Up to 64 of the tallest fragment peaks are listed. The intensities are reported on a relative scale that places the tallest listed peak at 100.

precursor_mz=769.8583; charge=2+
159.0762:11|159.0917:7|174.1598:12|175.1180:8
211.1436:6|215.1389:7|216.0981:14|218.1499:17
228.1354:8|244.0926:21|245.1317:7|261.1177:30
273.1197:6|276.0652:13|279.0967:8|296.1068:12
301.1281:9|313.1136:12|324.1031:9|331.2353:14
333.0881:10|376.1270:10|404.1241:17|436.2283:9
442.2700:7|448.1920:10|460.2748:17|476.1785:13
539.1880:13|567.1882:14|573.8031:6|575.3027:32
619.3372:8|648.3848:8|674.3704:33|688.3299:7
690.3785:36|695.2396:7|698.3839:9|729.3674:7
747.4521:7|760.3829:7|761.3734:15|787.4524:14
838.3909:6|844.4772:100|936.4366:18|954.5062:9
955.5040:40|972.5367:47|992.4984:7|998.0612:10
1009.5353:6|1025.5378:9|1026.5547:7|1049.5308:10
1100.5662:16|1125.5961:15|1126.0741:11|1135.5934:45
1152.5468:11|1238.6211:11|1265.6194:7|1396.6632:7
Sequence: AGDC[+57.0215]YQGLVDELAK
Estimated confidence: very strong, 99%
PTMs: carbamidomethylation on C4 | Elemental formula: C65H103N17O24S | Precursor error: -4.0 ppm | Intensity explained: 54% | Protein match: Ras GTPase-activating-like protein IQGAP3 isoform X1 (Iqgap3, A0A9J7J4X4) | Order taken from the database: A1-D3, A13-K14
Fragment ions:
159.0762:11 (n/a)|159.0917:7 (n/a)|174.1598:12 (n/a)|175.1180:8 (n/a)
211.1436:6 (n/a)|215.1389:7 (n/a)|216.0981:14 (a(3))|218.1499:17 (y(2))
228.1354:8 (n/a)|244.0926:21 (b(3))|245.1317:7 (n/a)|261.1177:30 (n/a)
273.1197:6 (n/a)|276.0652:13 (int DC[+57.0215])|279.0967:8 (n/a)|296.1068:12 (int C[+57.0215]Y-CO)
301.1281:9 (n/a)|313.1136:12 (n/a)|324.1031:9 (int C[+57.0215]Y)|331.2353:14 (y(3))
333.0881:10 (int GDC[+57.0215])|376.1270:10 (a(4))|404.1241:17 (b(4))|436.2283:9 (n/a)
442.2700:7 (y(4)-H2O)|448.1920:10 (n/a)|460.2748:17 (y(4))|476.1785:13 (n/a)
539.1880:13 (a(5))|567.1882:14 (b(5))|573.8031:6 (n/a)|575.3027:32 (y(5))
619.3372:8 (n/a)|648.3848:8 (n/a)|674.3704:33 (y(6))|688.3299:7 (n/a)
690.3785:36 (n/a)|695.2396:7 (b(6))|698.3839:9 (n/a)|729.3674:7 (n/a)
747.4521:7 (n/a)|760.3829:7 (n/a)|761.3734:15 (n/a)|787.4524:14 (y(7))
838.3909:6 (n/a)|844.4772:100 (y(8))|936.4366:18 (n/a)|954.5062:9 (n/a)
955.5040:40 (y(9)-NH3)|972.5367:47 (y(9))|992.4984:7 (n/a)|998.0612:10 (n/a)
1009.5353:6 (n/a)|1025.5378:9 (n/a)|1026.5547:7 (n/a)|1049.5308:10 (n/a)
1100.5662:16 (n/a)|1125.5961:15 (n/a)|1126.0741:11 (n/a)|1135.5934:45 (y(10))
1152.5468:11 (n/a)|1238.6211:11 (n/a)|1265.6194:7 (n/a)|1396.6632:7 (n/a)

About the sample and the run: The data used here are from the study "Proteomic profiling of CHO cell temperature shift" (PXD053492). Source species: Cricetulus griseus. Recorded for this sample: strain: CHO-K1 (monoclonal antibody producing); material: cells; medium: SFM-II; treatment: 37 °C (no shift). The protein sample was treated with trypsin for digestion. For these measurements the instrument was Orbitrap Eclipse and fragmentation was done by HCD.